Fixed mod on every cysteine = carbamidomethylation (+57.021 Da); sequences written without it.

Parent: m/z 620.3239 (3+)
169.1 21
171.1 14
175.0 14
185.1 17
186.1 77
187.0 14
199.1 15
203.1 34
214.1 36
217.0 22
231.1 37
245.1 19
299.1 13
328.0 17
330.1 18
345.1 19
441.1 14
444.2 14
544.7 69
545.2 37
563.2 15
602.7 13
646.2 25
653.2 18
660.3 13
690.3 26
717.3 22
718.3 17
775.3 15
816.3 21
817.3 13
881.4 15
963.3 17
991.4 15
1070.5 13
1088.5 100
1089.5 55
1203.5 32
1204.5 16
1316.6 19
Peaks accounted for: 186.1 -> a2+ | 214.1 -> b2+ | 231.1 -> y4++ | 328.0 -> b3-NH3+ | 330.1 -> y3-NH3+ | 345.1 -> b3+ | 444.2 -> b4+ | 544.7 -> y10++ | 602.7 -> y11++ | 646.2 -> y6+ | 775.3 -> y7+ | 991.4 -> y9+ | 1070.5 -> y10-H2O+ | 1088.5 -> y10+ | 1089.5 -> y10+ iso1 | 1203.5 -> y11+ | 1204.5 -> y11+ iso1 | 1316.6 -> y12+
Rank 1: NVMVVLDPSEEGKNSLK
Confidence: 99%
Other contenders: none close
Chemical formula: C79H135N21O28S
Cleavages seen: 10 of 16
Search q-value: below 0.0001
Source protein: UspA (Tery_4503, Q10W85)
Position in protein: 142-158
Taxon: Trichodesmium erythraeum
Order not shown by the fragments: N1-V2, S9-E10, G12-K13, N14-K17

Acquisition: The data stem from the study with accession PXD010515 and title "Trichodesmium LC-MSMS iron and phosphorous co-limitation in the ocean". Origin (species): Trichodesmium erythraeum IMS101. Sample conditions: strain: IMS101. Peptides were produced with trypsin as the protease. Note that the instrument was Orbitrap Fusion. MS2 resolution: low (0.5 m/z tolerance).